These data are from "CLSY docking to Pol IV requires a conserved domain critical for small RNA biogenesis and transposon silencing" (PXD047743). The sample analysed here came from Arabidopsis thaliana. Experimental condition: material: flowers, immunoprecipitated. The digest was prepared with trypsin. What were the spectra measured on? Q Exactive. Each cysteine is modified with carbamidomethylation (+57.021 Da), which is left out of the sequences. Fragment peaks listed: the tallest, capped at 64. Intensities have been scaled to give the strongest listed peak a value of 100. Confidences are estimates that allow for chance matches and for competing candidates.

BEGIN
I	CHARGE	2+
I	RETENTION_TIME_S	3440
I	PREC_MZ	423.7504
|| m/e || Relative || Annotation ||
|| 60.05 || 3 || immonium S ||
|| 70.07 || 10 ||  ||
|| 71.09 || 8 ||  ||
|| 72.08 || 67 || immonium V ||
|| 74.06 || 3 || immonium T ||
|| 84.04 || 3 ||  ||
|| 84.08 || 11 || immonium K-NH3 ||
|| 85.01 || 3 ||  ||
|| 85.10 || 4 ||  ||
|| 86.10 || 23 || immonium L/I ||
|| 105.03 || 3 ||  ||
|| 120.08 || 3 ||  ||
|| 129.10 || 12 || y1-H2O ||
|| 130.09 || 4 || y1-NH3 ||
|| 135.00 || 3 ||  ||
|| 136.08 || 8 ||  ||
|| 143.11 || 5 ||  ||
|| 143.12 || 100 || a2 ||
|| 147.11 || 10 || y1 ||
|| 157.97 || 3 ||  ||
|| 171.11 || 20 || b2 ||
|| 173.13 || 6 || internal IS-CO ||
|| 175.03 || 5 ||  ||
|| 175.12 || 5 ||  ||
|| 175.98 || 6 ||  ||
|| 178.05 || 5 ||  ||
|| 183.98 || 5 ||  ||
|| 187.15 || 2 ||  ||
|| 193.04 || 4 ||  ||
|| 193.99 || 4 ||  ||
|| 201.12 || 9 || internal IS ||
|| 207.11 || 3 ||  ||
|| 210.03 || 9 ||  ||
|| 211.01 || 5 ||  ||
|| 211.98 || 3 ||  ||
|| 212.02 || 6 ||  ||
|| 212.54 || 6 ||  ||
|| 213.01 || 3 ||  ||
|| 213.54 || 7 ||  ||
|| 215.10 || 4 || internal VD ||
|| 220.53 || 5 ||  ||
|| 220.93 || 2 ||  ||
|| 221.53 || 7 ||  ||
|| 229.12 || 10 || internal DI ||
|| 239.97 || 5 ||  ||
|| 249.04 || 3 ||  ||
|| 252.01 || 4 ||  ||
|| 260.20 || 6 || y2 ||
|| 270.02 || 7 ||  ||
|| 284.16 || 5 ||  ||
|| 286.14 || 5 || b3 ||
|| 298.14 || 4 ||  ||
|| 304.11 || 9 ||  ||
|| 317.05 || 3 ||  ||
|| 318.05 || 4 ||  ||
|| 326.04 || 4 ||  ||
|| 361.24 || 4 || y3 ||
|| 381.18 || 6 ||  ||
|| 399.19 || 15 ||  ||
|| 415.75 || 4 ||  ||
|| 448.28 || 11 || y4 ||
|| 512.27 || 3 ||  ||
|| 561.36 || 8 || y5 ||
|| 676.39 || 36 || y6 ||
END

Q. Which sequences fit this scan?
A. AVDISTIK - firm, 99%

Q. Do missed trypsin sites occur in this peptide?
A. None.

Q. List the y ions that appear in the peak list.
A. y1, y2, y3, y4, y5 and y6.

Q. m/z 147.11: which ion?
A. Assignment for m/z 147.11: y1, i.e. the last residue (K), charge 1+.

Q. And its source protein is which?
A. Probable inactive receptor kinase At1g48480 (RKL1, Q9LP77), residues 301 to 308 (other genes whose proteins hold it: 2).